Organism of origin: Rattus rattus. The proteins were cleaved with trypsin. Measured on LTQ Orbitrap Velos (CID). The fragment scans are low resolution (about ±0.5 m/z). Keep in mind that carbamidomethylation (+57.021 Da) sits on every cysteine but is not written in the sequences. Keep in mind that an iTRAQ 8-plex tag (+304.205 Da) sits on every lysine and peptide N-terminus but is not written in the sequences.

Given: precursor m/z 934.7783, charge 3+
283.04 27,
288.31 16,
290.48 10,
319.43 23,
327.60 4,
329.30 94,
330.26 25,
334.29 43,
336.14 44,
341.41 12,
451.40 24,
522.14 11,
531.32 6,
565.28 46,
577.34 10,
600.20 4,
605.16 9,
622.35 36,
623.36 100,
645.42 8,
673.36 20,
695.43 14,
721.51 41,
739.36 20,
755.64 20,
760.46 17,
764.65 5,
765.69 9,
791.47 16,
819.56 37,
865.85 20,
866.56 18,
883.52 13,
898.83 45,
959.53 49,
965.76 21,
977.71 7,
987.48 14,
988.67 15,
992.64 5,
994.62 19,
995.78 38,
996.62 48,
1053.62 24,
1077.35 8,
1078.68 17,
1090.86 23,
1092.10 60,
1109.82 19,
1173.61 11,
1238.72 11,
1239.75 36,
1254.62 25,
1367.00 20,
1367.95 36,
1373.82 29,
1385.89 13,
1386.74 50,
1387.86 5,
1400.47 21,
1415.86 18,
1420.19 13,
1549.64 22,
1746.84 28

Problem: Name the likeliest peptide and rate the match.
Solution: FQLEDDGEFYM(+15.99)IGSEVGNYLR
Match confidence: 0.99
Next best: none in contention

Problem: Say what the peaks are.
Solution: 288.31 y2, 451.40 y3, 565.28 y4, 622.35 y5, 721.51 y6, 994.62 y9, 1254.62 y11, 1238.72 b8, 1090.86 b16++

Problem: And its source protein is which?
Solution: SWI/SNF-related matrix-associated actin-dependent regulator of chromatin subfamily B member 1 (Smarcb1, A0ABK0KYM1, Rattus norvegicus), residues 17 to 37.

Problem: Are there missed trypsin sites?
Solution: No missed sites.